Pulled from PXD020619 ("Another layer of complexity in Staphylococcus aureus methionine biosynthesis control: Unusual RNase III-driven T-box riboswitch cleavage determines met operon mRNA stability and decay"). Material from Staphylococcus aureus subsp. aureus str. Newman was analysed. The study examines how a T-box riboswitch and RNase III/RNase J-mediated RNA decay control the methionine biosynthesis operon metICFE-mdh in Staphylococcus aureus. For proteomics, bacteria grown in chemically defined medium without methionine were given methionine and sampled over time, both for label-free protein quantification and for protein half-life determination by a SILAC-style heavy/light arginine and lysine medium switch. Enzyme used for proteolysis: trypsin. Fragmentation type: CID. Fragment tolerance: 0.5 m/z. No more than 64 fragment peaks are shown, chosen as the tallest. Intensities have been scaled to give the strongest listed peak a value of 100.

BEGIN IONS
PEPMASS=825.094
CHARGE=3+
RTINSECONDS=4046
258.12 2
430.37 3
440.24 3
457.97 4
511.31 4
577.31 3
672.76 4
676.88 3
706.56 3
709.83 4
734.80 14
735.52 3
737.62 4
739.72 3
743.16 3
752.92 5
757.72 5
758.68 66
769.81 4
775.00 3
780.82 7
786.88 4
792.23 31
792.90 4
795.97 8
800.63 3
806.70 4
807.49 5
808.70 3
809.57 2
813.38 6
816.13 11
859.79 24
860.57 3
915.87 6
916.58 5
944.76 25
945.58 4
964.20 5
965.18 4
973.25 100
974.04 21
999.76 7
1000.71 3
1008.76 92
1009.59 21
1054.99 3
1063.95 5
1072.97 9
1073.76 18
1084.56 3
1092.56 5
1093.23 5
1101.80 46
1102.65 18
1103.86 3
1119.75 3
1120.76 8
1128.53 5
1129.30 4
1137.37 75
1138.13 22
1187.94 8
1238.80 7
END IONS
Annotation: 577.31 is y5, 706.56 is y6, 1238.80 is y11, 859.79 is y15^2, 944.76 is y17^2, 973.25 is y18^2, 1008.76 is y19^2, 1072.97 is y20^2, 1101.80 is y21^2, 734.80 is y21^3, 1137.37 is y22^2, 758.68 is y22^3, 792.23 is y23^3, 440.24 is b5-H2O, 511.31 is b6-H2O
Peptide call: VTAGEAGGITQHIGAYQIENDGK[Label:13C(6)15N(2)]K[Label:13C(6)15N(2)]
Confidence: 0.99
Modified residues: a heavy SILAC label on K23 and a heavy SILAC label on K24
Calculated mass: 2472.2580 Da
Explained intensity: 63%
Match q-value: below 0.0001
Source protein: Translation initiation factor IF-2 (infB, A6QGG8)
Protein positions: 234-257
Protein's organism: Staphylococcus aureus
Neutral mass: 2472.260 Da
Residues whose order the peaks leave open: G8-I9, T10-I13, G14-I18, N20-K24